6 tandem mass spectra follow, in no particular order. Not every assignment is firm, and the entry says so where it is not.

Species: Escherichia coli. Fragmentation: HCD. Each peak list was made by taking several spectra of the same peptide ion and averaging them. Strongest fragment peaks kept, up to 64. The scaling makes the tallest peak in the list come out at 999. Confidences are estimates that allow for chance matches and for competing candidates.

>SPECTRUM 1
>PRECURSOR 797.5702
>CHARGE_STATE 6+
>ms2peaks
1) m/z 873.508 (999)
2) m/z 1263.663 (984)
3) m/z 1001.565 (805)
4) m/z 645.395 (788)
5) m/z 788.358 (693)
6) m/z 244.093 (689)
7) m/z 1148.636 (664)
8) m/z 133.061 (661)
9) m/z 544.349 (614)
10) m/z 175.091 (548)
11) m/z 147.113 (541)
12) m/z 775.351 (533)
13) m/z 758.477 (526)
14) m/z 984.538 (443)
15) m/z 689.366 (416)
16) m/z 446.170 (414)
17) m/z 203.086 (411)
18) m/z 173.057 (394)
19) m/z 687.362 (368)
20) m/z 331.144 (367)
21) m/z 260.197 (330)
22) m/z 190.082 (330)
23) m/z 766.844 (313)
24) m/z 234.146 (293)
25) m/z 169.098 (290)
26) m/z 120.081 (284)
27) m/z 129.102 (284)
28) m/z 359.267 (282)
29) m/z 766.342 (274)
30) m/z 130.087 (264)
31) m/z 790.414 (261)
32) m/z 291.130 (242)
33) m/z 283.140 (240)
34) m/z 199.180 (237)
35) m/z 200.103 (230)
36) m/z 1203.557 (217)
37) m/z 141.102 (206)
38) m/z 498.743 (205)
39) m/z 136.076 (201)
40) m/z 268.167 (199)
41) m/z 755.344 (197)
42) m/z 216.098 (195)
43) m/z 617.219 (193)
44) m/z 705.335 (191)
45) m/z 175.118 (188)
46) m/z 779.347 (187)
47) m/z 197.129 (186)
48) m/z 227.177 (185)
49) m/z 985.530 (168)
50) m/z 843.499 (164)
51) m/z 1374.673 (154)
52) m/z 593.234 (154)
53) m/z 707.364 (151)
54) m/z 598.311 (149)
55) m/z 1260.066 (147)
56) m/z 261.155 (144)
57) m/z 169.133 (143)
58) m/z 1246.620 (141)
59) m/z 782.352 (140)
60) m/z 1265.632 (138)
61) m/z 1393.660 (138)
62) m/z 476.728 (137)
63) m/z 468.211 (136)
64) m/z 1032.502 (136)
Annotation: 120.081 imm F; 129.102 y1-H2O; 130.087 y1-NH3; 141.102 PA-CO internal; 147.113 y1; 169.098 PA internal; 169.133 VP-CO internal; 197.129 VP internal; 199.180 LL-CO internal; 200.103 AQ internal; 216.098 QD-CO internal; 227.177 LL internal; 244.093 QD internal; 260.197 y2; 268.167 VPA internal; 359.267 y3; 544.349 y5; 645.395 y6; 687.362 y12-H2O++; 758.477 y7; 873.508 y8; 984.538 y9-NH3; 985.530 y9-NH3 isotope; 1001.565 y9; 1148.636 y10; 1263.663 y11
Best hit: ELVIDTRQFLADVPAHTSFTN(deam)AQLLEIM(ox)M(ox)AQDFQDLTGQVIK, 0.60

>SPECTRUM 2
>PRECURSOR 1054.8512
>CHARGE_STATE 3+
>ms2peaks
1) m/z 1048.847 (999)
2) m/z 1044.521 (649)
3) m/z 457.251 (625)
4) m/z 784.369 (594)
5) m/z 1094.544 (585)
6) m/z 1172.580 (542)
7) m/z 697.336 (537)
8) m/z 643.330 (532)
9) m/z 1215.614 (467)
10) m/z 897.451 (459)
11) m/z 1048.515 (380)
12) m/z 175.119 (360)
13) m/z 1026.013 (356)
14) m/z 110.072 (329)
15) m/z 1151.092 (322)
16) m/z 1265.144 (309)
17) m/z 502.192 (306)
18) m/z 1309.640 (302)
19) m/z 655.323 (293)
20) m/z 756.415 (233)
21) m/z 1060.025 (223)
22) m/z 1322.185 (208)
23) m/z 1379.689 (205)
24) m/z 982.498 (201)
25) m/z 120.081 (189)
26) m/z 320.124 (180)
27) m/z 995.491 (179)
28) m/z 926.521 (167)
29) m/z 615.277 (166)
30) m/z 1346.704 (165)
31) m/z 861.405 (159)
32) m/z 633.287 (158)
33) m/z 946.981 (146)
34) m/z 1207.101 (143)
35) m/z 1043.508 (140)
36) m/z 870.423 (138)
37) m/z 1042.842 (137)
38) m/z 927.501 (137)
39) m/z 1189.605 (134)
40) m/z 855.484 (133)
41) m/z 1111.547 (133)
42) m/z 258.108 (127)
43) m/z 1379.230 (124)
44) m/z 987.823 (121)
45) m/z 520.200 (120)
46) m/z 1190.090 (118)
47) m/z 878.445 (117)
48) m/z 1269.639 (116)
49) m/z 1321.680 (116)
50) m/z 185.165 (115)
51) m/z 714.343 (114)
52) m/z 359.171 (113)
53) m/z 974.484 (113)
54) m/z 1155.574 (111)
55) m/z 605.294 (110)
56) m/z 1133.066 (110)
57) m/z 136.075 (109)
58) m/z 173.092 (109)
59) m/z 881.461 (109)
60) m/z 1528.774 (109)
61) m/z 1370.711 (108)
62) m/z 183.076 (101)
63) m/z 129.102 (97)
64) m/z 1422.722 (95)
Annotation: 110.072 imm H; 120.081 imm F; 136.075 imm Y; 173.092 a2; 175.119 y1; 183.076 b2-H2O; 258.108 b3; 320.124 GFD internal; 502.192 b5-H2O; 520.200 b5; 605.294 a6; 615.277 b6-H2O; 633.287 b6; 697.336 y6; 714.343 b7-H2O; 784.369 y7; 861.405 b8; 870.423 b16++; 897.451 y8; 974.484 b9; 995.491 b18++; 1044.521 y9; 1048.847 p-H2O+++; 1060.025 b19++; 1111.547 b10; 1190.090 b21++; 1207.101 y21-H2O++; 1322.185 y23++; 1379.689 y24++
Best hit: EAGFDLVELHSAHGYLLHQ(deam)FLSPSSNHR, 0.99

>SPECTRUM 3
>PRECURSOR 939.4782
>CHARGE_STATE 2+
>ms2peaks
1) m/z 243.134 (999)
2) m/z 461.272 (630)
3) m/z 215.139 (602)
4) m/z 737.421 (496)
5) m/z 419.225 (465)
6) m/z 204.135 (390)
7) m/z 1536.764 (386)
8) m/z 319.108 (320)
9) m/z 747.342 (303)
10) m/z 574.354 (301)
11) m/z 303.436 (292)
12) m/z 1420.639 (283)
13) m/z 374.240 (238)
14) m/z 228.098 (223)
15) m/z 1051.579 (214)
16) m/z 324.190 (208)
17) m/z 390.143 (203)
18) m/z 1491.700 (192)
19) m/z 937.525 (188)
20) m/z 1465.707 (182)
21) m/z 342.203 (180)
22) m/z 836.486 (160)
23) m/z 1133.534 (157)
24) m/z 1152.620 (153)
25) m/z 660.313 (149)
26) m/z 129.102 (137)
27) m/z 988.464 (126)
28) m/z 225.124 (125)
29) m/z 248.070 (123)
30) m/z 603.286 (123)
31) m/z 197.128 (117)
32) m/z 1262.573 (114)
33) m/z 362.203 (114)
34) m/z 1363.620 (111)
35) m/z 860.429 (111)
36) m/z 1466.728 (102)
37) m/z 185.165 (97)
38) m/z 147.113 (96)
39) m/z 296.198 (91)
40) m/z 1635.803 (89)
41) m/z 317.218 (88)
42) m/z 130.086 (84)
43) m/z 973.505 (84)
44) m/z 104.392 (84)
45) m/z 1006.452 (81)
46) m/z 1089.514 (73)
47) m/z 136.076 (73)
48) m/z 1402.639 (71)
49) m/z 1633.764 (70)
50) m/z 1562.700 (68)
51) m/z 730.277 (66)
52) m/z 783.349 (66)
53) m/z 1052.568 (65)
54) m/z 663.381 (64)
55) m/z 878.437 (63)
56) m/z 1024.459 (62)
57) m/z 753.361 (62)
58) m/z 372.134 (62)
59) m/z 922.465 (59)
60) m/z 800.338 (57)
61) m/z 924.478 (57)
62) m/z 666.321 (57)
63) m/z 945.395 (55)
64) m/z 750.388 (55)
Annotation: 129.102 y1-H2O; 130.086 y1-NH3; 136.076 imm Y; 147.113 y1; 197.128 a2; 204.135 y2; 225.124 b2; 296.198 a3; 317.218 y3; 324.190 b3; 374.240 y4; 461.272 y5; 574.354 y6; 737.421 y7; 836.486 y8; 937.525 y9; 1024.459 b10-H2O; 1051.579 y10; 1052.568 y10 isotope; 1152.620 y11; 1465.707 y14-H2O; 1466.728 y14-H2O isotope; 1536.764 y15-H2O; 1635.803 y16-H2O
Best hit: E(pyro)LVADDTTNTVYISGIGK, 0.99

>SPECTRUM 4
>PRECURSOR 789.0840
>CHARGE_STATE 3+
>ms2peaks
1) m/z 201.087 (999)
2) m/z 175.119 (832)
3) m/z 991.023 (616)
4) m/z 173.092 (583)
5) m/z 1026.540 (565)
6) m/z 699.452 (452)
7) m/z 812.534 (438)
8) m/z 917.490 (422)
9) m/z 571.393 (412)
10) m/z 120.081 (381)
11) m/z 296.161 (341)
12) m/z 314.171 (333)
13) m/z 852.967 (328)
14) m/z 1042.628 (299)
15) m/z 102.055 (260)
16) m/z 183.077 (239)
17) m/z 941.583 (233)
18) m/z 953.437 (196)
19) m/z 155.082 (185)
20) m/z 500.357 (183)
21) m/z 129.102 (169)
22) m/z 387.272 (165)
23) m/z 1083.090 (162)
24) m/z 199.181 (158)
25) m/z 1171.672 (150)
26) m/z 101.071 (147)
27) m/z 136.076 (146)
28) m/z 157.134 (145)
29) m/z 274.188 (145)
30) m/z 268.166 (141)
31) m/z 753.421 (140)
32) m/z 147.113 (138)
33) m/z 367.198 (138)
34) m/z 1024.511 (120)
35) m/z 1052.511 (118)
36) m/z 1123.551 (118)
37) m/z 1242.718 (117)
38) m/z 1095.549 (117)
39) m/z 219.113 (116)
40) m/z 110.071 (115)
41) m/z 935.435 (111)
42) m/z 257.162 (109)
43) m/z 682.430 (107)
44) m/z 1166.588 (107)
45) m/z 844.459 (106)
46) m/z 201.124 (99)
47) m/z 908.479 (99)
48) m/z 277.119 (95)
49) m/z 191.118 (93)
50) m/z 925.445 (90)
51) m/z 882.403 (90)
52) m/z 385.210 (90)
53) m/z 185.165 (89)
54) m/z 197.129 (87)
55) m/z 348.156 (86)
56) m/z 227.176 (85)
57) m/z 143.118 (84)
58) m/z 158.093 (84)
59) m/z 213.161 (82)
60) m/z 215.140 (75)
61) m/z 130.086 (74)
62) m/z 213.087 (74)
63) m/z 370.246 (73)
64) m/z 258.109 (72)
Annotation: 101.071 imm Q; 102.055 a1; 120.081 imm F; 158.093 y1-NH3; 173.092 a2; 175.119 y1; 183.077 b2-H2O; 185.165 LV-CO internal; 191.118 AF-CO internal; 199.181 LL-CO internal; 201.087 b2; 213.161 LV internal; 219.113 AF internal; 227.176 LL internal; 257.162 y2-NH3; 274.188 y2; 296.161 b3-H2O; 314.171 b3; 367.198 b4-H2O; 370.246 y3-NH3; 385.210 b4; 387.272 y3; 500.357 y4; 571.393 y5; 682.430 y6-NH3; 699.452 y6; 812.534 y7; 882.403 b8; 908.479 y17-H2O++; 917.490 y17++; 925.445 a9; 935.435 b9-H2O; 941.583 y8; 953.437 b9; 991.023 y18++; 1024.511 a10; 1026.540 y19++; 1042.628 y9; 1052.511 b10; 1083.090 y20++; 1095.549 a11; 1123.551 b11; 1171.672 y10; 1242.718 y11
Best hit: EALAFEQAAVAAETELQALLVR with a sodium ion in place of a proton (+21.982 Da) (unlocalised), 0.99

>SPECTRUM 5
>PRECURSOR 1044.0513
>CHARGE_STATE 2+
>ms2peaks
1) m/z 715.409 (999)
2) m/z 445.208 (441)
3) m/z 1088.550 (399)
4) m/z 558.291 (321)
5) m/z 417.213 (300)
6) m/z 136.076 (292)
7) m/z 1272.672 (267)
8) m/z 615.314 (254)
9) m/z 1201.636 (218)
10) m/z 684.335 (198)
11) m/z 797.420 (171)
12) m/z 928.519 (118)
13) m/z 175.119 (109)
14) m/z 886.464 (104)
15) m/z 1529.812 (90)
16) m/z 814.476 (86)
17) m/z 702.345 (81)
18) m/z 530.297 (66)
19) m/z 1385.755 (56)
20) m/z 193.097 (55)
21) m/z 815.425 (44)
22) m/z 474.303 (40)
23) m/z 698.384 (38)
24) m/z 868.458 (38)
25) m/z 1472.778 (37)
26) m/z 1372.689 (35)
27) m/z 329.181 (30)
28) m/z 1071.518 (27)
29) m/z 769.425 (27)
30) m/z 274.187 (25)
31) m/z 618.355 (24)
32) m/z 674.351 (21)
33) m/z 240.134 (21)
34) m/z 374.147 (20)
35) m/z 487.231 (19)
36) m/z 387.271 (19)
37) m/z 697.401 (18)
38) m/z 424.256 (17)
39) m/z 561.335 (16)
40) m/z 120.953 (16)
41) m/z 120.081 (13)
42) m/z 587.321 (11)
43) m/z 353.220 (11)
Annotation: 136.076 imm Y; 175.119 y1; 274.187 y2; 329.181 GSLA internal; 374.147 C(cam)NV internal; 387.271 y3; 417.213 a4; 445.208 b4; 474.303 y4; 487.231 IC(cam)NV internal; 530.297 a5; 558.291 b5; 561.335 y5; 587.321 a6; 615.314 b6; 618.355 y6; 674.351 a7; 684.335 b7-H2O; 697.401 y7-H2O; 698.384 y7-NH3; 702.345 b7; 715.409 y7; 797.420 b8-H2O; 814.476 y8; 815.425 b8; 868.458 b9-H2O; 886.464 b9; 928.519 y9; 1071.518 y10-NH3; 1088.550 y10; 1201.636 y11; 1272.672 y12; 1372.689 b13; 1385.755 y13; 1472.778 y14; 1529.812 y15
Best hit: E(pyro)LGYLGSLAIC(cam)NVPGSSLVR, 0.99

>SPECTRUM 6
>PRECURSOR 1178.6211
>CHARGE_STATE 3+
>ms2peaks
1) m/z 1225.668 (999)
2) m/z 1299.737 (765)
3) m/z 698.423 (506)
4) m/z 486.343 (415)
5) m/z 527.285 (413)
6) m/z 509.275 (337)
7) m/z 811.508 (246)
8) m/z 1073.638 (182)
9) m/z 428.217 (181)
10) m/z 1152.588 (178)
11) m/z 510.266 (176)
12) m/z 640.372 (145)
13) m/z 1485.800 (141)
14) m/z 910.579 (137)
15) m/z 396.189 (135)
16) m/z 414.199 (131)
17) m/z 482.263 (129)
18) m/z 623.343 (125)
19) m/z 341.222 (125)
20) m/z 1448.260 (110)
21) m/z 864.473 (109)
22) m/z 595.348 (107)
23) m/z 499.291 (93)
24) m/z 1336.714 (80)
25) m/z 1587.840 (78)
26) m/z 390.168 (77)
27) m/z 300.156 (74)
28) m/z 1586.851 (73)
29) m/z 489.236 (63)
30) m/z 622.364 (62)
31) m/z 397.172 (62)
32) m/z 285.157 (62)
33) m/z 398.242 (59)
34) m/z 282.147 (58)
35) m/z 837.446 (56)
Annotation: 282.147 b3-H2O; 285.157 AVN internal; 300.156 b3; 341.222 NLI internal; 390.168 PEY internal; 396.189 b4-H2O; 397.172 b4-NH3; 398.242 AVNL internal; 414.199 b4; 486.343 y4; 489.236 PEYV internal; 499.291 a5; 509.275 b5-H2O; 510.266 b5-NH3; 527.285 b5; 622.364 b6-H2O; 623.343 b6-NH3; 640.372 b6; 698.423 y6; 811.508 y7; 910.579 y8; 1073.638 y9; 1225.668 y22++; 1299.737 y11; 1485.800 y13; 1586.851 y14; 1587.840 y14 isotope
Best hit: EAVNLIQ(deam)SLDPRPGQSIQTGEPEYVIPDVLVR, 0.70; alternatively EAVNLIQSLDPRPGQ(deam)SIQTGEPEYVIPDVLVR, 0.10; alternatively EAVNLIQSLDPRPGQSIQ(deam)TGEPEYVIPDVLVR, 0.05
Too few site-determining ions to place the modification firmly.